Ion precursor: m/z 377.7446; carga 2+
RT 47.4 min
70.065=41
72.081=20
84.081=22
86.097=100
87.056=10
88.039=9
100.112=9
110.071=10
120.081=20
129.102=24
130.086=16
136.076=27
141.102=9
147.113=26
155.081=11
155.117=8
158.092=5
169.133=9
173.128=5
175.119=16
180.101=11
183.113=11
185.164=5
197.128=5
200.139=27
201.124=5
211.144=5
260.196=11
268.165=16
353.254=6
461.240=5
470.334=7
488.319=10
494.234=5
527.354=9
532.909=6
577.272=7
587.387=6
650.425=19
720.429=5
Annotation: 147.113 y1, 260.196 y2, 470.334 y4, 527.354 y5, 129.102 y1-H2O, 130.086 y1-NH3, 87.056 a1, 200.139 a2, 155.081 internal GP, 211.144 internal PL, 268.165 internal LGP, 70.065 imm. P, 84.081 imm. K-NH3, 86.097 imm. L/I
Candidates, best first:
#1 NLGPLIK, probability 0.95
Formula: C35H63N9O9
Monoisotopic mass: 753.4749 Da
Backbone bonds with an ion: 4 of 6
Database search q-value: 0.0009
From protein: NADH-ubiquinone oxidoreductase 75 kDa subunit, mitochondrial (A0A3Q0KEP5)
Protein's organism: Schistosoma mansoni
Measured neutral mass: 753.475 Da
Residues the ladder does not order: N1-L2, P4-L5

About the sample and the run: The specimen is from Schistosoma mansoni. Sample details: material: male posterior third (back end); time: adult, 45 days after mouse infection; sex: male. Proteins were subjected to digestion with trypsin.